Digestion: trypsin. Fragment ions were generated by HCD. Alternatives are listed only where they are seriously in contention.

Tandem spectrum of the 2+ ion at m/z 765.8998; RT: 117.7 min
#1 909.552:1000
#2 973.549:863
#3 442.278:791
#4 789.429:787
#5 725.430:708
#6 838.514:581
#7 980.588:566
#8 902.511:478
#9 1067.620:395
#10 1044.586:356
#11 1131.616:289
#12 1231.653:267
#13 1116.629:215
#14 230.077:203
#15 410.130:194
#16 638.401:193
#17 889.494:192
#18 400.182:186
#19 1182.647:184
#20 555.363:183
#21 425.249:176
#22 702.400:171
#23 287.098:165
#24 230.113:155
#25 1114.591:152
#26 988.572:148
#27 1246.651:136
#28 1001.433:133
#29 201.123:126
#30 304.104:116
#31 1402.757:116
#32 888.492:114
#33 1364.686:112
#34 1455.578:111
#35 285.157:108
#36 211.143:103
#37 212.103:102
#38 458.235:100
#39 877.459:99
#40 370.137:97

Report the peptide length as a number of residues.
15 residues long.

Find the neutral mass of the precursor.
Subtract 1.00728 from the m/z and multiply the result by 2: 1529.785 Da.

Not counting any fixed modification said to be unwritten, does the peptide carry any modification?
Yes. To be listed: oxidation on M10.

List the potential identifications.
LGNDSAALSM[Oxidation]LPGIR
Confidence: firm, 99%
Other possibilities: n/a

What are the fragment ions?
y9-64 909.55
y9 973.55
y4 442.28
y7 789.43
y7-64 725.43
y8-64 838.51
y10-64 980.59
y8 902.51
y11-64 1067.62
y10 1044.59
y11 1131.62
int. ND 230.08
y6-64 638.40
b4 400.18
y12-64 1182.65
y5 555.36
y4-17 425.25
y6 702.40
int. GND 287.10
int. SAA 230.11
y11-17 1114.59
y12 1246.65
int. LS 201.12
b3 285.16
int. LP 211.14
int. SAA-18 212.10

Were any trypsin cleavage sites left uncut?
No, none.

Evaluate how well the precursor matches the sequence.
Expected m/z 765.9009; deviation -1.4 ppm.

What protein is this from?
Uncharacterized protein (CT1035, Q8KDL2), residues 193 to 207.